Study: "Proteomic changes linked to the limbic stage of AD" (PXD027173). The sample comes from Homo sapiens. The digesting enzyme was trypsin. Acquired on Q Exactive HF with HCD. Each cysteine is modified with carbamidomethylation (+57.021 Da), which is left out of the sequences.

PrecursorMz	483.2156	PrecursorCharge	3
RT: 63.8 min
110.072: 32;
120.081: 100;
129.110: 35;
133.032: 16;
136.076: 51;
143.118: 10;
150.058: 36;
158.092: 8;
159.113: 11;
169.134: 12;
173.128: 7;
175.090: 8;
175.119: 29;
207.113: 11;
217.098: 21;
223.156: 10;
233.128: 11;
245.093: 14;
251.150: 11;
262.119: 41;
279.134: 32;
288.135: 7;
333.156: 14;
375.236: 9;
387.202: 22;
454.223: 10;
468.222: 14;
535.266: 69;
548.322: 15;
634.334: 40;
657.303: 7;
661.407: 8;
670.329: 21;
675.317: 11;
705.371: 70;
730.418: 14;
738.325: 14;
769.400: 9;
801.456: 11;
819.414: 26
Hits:
  HLAEHSPYYEAM, more likely than not
Precursor neutral mass: 1446.625 Da
Fragment ions: imm(Y) = 136.076 | y1 = 150.058 | imm(H) = 110.072 | b8++ = 468.222 | b6 = 675.317 | b2 = 251.150 | a2 = 223.156 | b6-H2O = 657.303